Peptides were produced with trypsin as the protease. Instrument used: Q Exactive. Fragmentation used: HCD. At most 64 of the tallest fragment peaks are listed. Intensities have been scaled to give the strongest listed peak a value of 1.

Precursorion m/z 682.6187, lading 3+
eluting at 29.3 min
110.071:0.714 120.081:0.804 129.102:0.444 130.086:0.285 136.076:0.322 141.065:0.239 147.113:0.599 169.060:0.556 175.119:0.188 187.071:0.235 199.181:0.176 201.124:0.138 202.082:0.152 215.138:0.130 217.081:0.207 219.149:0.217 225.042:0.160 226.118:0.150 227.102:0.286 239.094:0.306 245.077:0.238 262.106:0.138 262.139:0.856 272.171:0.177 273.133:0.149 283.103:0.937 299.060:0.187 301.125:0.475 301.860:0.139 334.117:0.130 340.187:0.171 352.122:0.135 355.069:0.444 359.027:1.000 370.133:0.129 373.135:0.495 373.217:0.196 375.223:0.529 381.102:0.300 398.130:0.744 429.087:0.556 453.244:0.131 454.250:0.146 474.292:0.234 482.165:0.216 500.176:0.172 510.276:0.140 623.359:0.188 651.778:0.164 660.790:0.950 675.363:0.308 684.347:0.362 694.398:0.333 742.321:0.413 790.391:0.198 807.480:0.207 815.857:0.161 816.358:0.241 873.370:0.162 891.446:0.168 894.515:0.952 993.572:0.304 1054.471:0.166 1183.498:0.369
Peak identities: y1 +K 147.11, y2 +D 262.14, y3 +L 375.22, y4 +V 474.29, y6 +SN 675.36, y7 +D 790.39, y8 +T 891.45, y9 +M[+31.9898] 1054.47, y11²⁺ +HE 660.79, y12²⁺ +Y 742.32, y13²⁺ +F 815.86, y14²⁺ +D 873.37, b2 +EG 187.07, y1-H2O 129.10, y1-NH3 130.09, y11-H2O²⁺ 651.78, b2-H2O 169.06, b3-H2O 283.10, b4-H2O 398.13, SN internal 202.08, TD internal 217.08, imm H 110.07, imm F 120.08, imm Y 136.08, y13²⁺ 13C 816.36
Top candidate: EGNDFYHEM[+31.9898]TDSNVLDK
Confidence: 0.75
Not ruled out: EGNDFYHEM[+31.9898]TDSNVIDK - 0.15
Leucine and isoleucine cannot be told apart here.